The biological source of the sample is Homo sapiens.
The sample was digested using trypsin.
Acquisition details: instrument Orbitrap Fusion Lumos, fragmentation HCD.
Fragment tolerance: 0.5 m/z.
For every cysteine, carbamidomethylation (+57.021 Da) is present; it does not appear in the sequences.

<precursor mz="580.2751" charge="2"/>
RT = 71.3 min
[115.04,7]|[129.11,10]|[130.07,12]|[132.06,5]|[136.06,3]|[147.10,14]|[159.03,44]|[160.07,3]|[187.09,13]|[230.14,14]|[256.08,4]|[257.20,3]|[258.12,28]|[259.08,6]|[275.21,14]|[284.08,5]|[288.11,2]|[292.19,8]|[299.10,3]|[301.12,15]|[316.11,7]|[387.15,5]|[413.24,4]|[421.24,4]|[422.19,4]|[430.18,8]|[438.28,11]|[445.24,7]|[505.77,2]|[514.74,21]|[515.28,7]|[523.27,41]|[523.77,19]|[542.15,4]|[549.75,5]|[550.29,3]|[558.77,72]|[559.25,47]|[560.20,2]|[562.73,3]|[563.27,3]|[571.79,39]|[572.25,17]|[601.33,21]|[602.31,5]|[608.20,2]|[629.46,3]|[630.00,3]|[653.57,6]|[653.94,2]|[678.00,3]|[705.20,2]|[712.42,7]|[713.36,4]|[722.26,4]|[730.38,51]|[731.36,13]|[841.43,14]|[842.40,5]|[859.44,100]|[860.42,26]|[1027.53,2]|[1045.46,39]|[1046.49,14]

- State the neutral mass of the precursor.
  1158.536 Da, i.e. (m/z − 1.00728) × 2.

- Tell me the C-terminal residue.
  Lysine, written K.

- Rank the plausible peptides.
  (+43.01)-AWEEYYKK [85%]; else something unlisted [15%]

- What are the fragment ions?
  115.04	b1
129.11	y1-18
130.07	y1-17
136.06	Imm-Y
147.10	y1
159.03	Imm-W
258.12	y2-17
275.21	y2
301.12	b2
430.18	b3
438.28	y3
523.27	y7^2+
559.25	b4
560.20	b4 M+1
572.25	precursor-17^2+
601.33	y4
602.31	y4 M+1
712.42	y5-18
722.26	b5
730.38	y5
731.36	y5 M+1
841.43	y6-18
859.44	y6
860.42	y6 M+1
1027.53	y7-18
1045.46	y7
1046.49	y7 M+1

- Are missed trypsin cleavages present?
  1, namely after K7.

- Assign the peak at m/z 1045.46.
  The ion y7 accounts for m/z 1045.46: the last 7 residues (WEEYYKK), charge 1+.

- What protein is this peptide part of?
  Far upstream element-binding protein 1 (FUBP1, Q96AE4), residues 585 to 592; the same sequence is also encoded elsewhere (other genes: 1).

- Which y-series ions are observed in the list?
  y1, y2, y3, y4, y5, y6 and y7.